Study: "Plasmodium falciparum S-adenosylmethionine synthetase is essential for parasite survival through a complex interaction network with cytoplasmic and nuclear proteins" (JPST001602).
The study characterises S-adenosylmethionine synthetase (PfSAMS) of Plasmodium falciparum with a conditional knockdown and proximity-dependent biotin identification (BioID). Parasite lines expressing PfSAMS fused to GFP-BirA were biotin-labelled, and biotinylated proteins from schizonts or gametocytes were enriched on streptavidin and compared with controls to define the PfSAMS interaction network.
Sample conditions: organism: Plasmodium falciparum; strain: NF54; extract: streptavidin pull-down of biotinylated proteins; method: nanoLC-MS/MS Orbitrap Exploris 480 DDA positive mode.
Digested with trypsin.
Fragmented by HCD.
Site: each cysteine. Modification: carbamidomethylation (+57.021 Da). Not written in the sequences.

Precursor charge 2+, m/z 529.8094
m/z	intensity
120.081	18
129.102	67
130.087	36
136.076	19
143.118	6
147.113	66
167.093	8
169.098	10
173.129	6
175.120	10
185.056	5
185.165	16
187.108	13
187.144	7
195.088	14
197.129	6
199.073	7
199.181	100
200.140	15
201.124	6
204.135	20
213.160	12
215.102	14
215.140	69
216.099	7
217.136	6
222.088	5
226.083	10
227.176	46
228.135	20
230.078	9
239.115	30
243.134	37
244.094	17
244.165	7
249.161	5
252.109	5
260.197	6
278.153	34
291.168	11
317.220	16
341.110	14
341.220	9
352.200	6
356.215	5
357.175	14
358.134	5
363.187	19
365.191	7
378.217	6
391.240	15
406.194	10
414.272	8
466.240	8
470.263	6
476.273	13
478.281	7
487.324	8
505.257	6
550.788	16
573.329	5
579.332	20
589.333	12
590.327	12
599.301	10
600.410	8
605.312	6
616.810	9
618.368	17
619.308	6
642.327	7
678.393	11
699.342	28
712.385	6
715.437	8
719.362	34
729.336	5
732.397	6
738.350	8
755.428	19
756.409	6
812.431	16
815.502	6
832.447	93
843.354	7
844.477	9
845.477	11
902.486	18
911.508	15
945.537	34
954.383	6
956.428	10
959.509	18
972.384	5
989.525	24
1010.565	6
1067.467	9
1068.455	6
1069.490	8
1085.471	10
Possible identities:
1. ILLNEISEK (0.99)
Molecular formula: C47H83N11O16; Precursor error: +2.2 ppm; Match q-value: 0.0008; Order not shown by the fragments: S7-E8
Fragment assignments: 129.102 = y1-H2O | 130.087 = y1-NH3 | 147.113 = y1 | 199.181 = a2 | 227.176 = b2 | 341.220 = LLN internal | 363.187 = y3 | 470.263 = LLNE internal | 476.273 = y4 | 605.312 = y5 | 719.362 = y6 | 832.447 = y7 | 945.537 = y8
Looks chimeric with: IENDQSFHNILMK [z=3] - 243.134 = b2 | 278.153 = y2 | 357.175 = b3 | 391.240 = y3 | 618.368 = y5 | 755.428 = y6 | 989.525 = y8 | 1085.471 = b9